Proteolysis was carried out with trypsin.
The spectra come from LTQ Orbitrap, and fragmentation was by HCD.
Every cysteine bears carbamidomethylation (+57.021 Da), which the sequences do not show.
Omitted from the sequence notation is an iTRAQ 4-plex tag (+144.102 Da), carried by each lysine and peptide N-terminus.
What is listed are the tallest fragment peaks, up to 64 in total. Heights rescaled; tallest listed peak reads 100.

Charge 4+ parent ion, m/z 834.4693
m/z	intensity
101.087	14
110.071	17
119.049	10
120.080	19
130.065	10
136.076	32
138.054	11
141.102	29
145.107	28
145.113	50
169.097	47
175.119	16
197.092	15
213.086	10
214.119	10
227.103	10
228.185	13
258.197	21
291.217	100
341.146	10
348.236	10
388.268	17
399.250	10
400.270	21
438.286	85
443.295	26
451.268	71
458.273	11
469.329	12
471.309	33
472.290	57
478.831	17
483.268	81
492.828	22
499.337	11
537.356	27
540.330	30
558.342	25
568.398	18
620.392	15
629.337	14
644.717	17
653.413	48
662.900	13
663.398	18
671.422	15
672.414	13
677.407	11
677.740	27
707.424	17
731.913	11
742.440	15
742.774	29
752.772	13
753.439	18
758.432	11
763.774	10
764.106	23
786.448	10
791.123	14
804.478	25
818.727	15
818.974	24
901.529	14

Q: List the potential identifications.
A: {"LVNSLYPDGSKPVKVPENPPSM[+15.9949]VFK": 0.99}

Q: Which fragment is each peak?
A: 291.217 [y1], 438.286 [y2], 537.356 [y3], 483.268 [y7^2], 763.774 [y17^3], 258.197 [b1], 471.309 [b3], 558.342 [b4], 671.422 [b5], 731.913 [b11^2], 677.407 [b15^3], 752.772 [b17^3], 620.392 [y4-CH4SO], 707.424 [y5-CH4SO], 804.478 [y6-CH4SO], 901.529 [y7-CH4SO], 451.268 [y7-CH4SO^2], 540.330 [b4-H2O], 653.413 [b5-H2O], 341.146 [int(PEN)], 469.329 [int(KPV)], 568.398 [int(PVKV)], 629.337 [int(PDGSK)], 120.080 [Imm-F], 136.076 [Imm-Y], 677.740 [b15^3+i], 764.106 [y17^3+i]

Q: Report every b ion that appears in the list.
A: b1, b3, b4, b5, b11, b15 and b17.

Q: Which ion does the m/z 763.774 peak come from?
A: m/z 763.774, ion y17^3, the last 17 residues (GSKPVKVPENPPSMVFK), charge 3+.

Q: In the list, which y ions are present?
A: y1, y2, y3, y7 and y17.

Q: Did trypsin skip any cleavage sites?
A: Cleavage was missed after K14, for a total of 1.